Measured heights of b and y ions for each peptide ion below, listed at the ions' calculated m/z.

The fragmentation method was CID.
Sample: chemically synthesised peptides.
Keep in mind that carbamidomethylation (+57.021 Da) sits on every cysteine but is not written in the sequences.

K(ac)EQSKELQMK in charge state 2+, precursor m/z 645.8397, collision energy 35
863.466  100 y7, 1013.526  98 b8, 991.524  85 y8, 519.296  81 y4, 1144.567  62 b9, 772.384  60 b6, 278.153  55 y2, 885.468  54 b7, 300.155  44 b2, 428.214  43 b3,
776.433  36 y6, 388.720  29 y6++, 507.267  29 b8++, 515.246  22 b4, 406.212  21 y3, 560.787  18 y9++, 572.787  13 b9++, 1120.567  12 y9, 443.237  10 b7++, 496.266  10 y8++,
386.695  3 b6++, 432.236  1 y7++, 648.339  1 y5

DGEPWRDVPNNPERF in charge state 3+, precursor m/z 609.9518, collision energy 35
763.879  100 y12++, 437.214  82 y7++, 478.217  46 b8++, 955.427  34 b8, 548.283  30 y4, 873.421  28 y7, 526.743  18 b9++, 662.326  12 y5, 640.786  11 b11++, 302.098  9 b3,
583.765  8 b10++, 776.369  8 y6, 831.885  8 b14++, 428.683  7 b7++, 856.358  7 b7, 486.749  6 y8++, 544.262  5 y9++, 585.230  5 b5, 715.352  5 y11++, 274.645  4 y4++,
828.400  4 y13++, 622.313  3 y10++, 689.313  3 b12++, 741.331  3 b6, 322.187  2 y2, 371.169  2 b6++, 399.151  2 b4, 451.230  2 y3, 753.834  2 b13++

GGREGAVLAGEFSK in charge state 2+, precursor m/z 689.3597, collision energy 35
997.506  100 b11, 811.442  54 b9, 1144.575  54 b12, 567.277  47 y5, 740.405  46 b8, 381.213  41 y3, 638.314  39 y6, 627.321  37 b7, 1231.607  36 b13, 751.398  32 y7,
868.464  16 b10, 978.525  15 y10, 234.145  14 y2, 632.338  14 y12++, 1107.568  13 y11, 850.467  12 y8, 528.253  11 b6, 400.194  9 b4, 510.256  9 y4, 616.307  6 b13++,
271.151  5 b3, 572.791  4 b12++, 457.215  3 b5, 660.849  3 y13++, 921.504  3 y9, 370.706  2 b8++, 499.257  2 b11++, 434.735  1 b10++

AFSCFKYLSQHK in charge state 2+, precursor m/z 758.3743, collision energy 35
649.322  100 y10++, 775.410  58 y6, 685.322  54 b11++, 741.339  49 b6, 1232.577  49 b10, 903.505  46 y7, 1017.486  46 b8, 499.262  42 y4, 612.346  42 y5, 904.402  39 b7,
722.856  33 y11++, 466.175  28 b4, 1050.573  26 y8, 605.805  23 y9++, 613.244  23 b5, 1369.636  23 b11, 1297.636  19 y10, 1104.518  14 b9, 284.172  12 y2, 1210.604  9 y9,
452.705  5 b7++, 525.790  5 y8++, 306.145  4 b3, 371.173  4 b6++, 412.230  4 y3, 219.113  2 b2, 388.208  2 y6++, 452.256  2 y7++, 509.247  2 b8++, 616.792  2 b10++

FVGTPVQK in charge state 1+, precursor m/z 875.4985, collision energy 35
471.293  100 y4, 629.362  38 y6, 729.393  12 b7, 601.334  8 b6, 572.340  6 y5, 275.171  4 y2, 728.430  4 y7, 374.240  2 y3, 405.213  2 b4, 502.266  2 b5

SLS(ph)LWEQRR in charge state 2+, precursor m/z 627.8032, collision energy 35
481.206  100 b4, 444.246  80 y6++, 527.745  32 y7++, 588.321  22 y4, 459.279  17 y3, 387.704  12 y5++, 540.747  7 b8++, 774.401  4 y5, 368.122  3 b3, 331.220  2 y2,
584.287  2 y8++, 796.328  2 b6, 1080.487  2 b8, 201.123  1 b2

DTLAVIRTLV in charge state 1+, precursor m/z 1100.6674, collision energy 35
985.640  100 y9, 769.457  11 b7, 983.588  9 b9, 870.504  5 b8, 401.203  4 b4, 500.271  4 b5, 884.593  3 y8, 601.403  2 y5, 613.356  2 b6, 700.472  2 y6,
771.509  2 y7, 488.319  1 y4

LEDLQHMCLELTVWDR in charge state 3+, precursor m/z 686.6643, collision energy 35
908.429  100 y14++, 476.225  66 y3, 676.341  55 y5, 635.284  51 b10++, 575.294  41 y4, 596.295  40 y9++, 789.425  31 y6, 742.350  28 b12++, 570.762  24 b9++, 918.468  16 y7,
243.134  15 b2, 514.220  12 b8++, 730.345  12 y11++, 661.815  11 y10++, 599.304  10 b5, 791.884  10 b13++, 1027.434  10 b8, 516.280  9 y8++, 972.951  7 y15++, 358.161  6 b3,
736.362  6 b6, 850.916  6 y13++, 884.923  6 b14++, 1031.552  6 y8, 1140.518  6 b9, 1269.560  6 b10, 867.403  5 b7, 942.437  5 b15++, 290.146  4 y2, 459.738  4 y7++,
471.245  4 b4, 338.674  3 y5++, 395.216  3 y6++, 434.205  3 b7++, 794.374  3 y12++, 288.150  1 y4++, 691.826  1 b11++, 1382.644  1 b11

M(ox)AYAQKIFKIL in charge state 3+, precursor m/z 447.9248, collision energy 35
562.347  100 y9++, 480.816  78 y8++, 597.866  78 y10++, 520.349  67 y4, 317.220  33 y5++, 381.268  33 y6++, 382.143  33 b3, 411.713  33 b7++, 219.080  22 b2, 245.186  22 y2,
605.836  22 b10++, 633.433  22 y5, 373.281  11 y3

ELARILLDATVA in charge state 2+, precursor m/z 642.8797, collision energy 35
589.319  100 y6, 598.356  16 b11++, 548.822  12 b10++, 809.524  6 b7, 1096.636  6 b10, 995.588  5 b9, 696.440  4 b6, 476.235  3 y5, 924.551  3 b8, 498.298  2 b9++

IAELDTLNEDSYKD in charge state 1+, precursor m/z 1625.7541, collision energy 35
1084.479  100 y9, 1312.590  48 y11, 870.348  45 y7, 983.432  27 y8, 1114.526  27 b10, 999.499  23 b9, 1441.633  21 y12, 1199.506  18 y10, 756.305  17 y6, 1364.622  16 b12,
1201.558  14 b11, 627.262  12 y5, 1492.717  11 b13, 643.330  9 b6, 1512.670  8 y13, 512.235  4 y4, 542.282  3 b5

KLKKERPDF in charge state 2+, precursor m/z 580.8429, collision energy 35
498.376  100 b4, 791.405  41 y6, 516.795  32 y8++, 460.253  24 y7++, 919.500  24 y7, 663.310  16 y5, 534.267  10 y4, 370.281  9 b3, 1032.584  9 y8, 242.186  7 b2,
378.166  7 y3, 627.419  5 b5, 783.520  4 b6, 392.264  2 b6++